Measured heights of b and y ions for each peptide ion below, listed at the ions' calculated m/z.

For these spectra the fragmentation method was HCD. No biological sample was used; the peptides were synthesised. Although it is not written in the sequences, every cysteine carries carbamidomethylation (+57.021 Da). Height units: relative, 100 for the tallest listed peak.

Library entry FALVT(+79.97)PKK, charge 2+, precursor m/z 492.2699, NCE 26
147.113 12 y1
219.113 73 b2
275.208 2 y2
332.197 19 b3
372.261 23 y3
383.217 20 y6++
418.736 8 y7++
431.265 3 b4
553.275 15 y4
652.343 35 y5
765.427 100 y6
836.464 41 y7

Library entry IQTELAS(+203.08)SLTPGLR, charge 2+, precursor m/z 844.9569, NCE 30
242.150 99 b2
343.198 12 b3
442.277 100 y4
472.240 29 b4
543.325 44 y5
585.324 8 b5
656.409 21 y6
743.441 50 y7
1033.552 26 y8
1104.589 10 y9
1217.674 8 y10
1346.716 11 y11
1447.764 31 y12

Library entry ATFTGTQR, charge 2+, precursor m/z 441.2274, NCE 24
173.092 44 b2
175.119 6 y1
281.651 2 y5++
303.178 3 y2
320.160 2 b3
355.185 33 y6++
404.225 8 y3
405.709 3 y7++
421.208 7 b4
461.247 76 y4
562.294 97 y5
709.363 100 y6
810.410 5 y7

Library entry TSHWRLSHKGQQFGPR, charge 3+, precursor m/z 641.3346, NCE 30
326.146 9 b3
459.251 55 y8++
476.262 9 y4
503.254 18 b8++
527.781 9 y9++
567.302 82 b9++
595.812 9 b10++
604.320 18 y5
705.889 9 y12++
732.379 18 y6
789.400 100 y7
798.929 45 y13++
867.458 27 y14++
868.442 18 b7
917.495 18 y8
1005.501 27 b8

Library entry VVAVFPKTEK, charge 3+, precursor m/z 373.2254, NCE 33
147.113 17 y1
199.144 10 b2
270.181 7 b3
276.155 5 y2
301.679 15 y5++
375.213 24 y6++
377.203 33 y3
424.747 1 y7++
460.266 5 y8++
505.298 17 y4
602.351 100 y5
749.419 44 y6
848.488 8 y7
919.525 6 y8

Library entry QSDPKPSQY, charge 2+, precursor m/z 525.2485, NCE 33
182.081 60 y1
216.098 22 b2
310.140 13 y2
327.166 1 b6++
331.125 8 b3
360.190 9 y6++
397.172 6 y3
428.178 3 b4
434.712 13 b8++
494.225 82 y4
622.320 13 y5
653.325 6 b6
719.372 100 y6
740.357 15 b7
834.399 12 y7
868.416 6 b8
921.431 5 y8

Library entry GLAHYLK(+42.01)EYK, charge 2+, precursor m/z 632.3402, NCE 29
147.113 72 y1
171.113 48 b2
242.150 16 b3
310.176 50 y2
379.209 30 b4
511.769 100 y7++
542.272 15 b5
547.287 58 y8++
603.830 11 y9++
722.408 40 y5
885.472 94 y6
954.504 33 b8
1022.531 56 y7
1117.568 15 b9

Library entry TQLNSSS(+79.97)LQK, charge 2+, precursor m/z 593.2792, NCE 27
147.113 4 y1
230.114 30 b2
275.171 1 y2
343.198 5 b3
457.241 1 b4
544.273 100 b5
642.286 2 y5
729.318 5 y6
843.361 11 y7
956.445 24 y8

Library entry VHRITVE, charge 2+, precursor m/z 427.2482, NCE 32
148.060 61 y1
237.135 28 b2
247.129 17 y2
253.664 12 b4++
304.187 73 b5++
353.722 8 b6++
377.714 100 y6++
393.236 18 b3
506.320 12 b4
607.367 92 b5
617.362 72 y5
706.436 14 b6
754.421 55 y6

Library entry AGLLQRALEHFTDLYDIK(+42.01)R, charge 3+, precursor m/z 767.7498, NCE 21
175.119 5 y1
458.309 23 y3
545.312 83 b10++
573.336 7 y4
618.846 100 b11++
669.370 37 b12++
675.346 39 y10++
726.883 68 b13++
736.399 33 y5
783.425 73 b14++
849.483 12 y6
922.471 35 b16++
952.557 26 b9
964.510 34 y7
979.013 7 b17++
1030.550 12 y16++
1065.557 58 y8
1212.626 34 y9

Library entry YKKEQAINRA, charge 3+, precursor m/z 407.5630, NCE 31
237.145 6 y4++
246.156 6 y2
292.166 5 b2
360.199 75 y3
374.703 3 b6++
431.245 3 b7++
465.262 59 y8++
473.283 83 y4
529.309 100 y9++
544.320 55 y5
549.303 4 b4
566.317 4 b9++
672.379 23 y6
748.399 4 b6
801.421 30 y7
929.516 8 y8

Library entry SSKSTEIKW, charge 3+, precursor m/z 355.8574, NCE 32
175.071 13 b2
205.097 32 y1
303.166 6 b3
333.192 100 y2
390.198 7 b4
446.276 16 y3
491.246 9 b5
575.319 8 y4
620.289 5 b6
763.398 16 y6

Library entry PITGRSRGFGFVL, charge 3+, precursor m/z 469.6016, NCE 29
132.102 31 y1
211.144 2 b2
231.170 5 y2
515.283 17 b10++
588.817 100 b11++
598.830 24 y11++
638.352 38 b12++
639.350 5 y6
655.372 13 y12++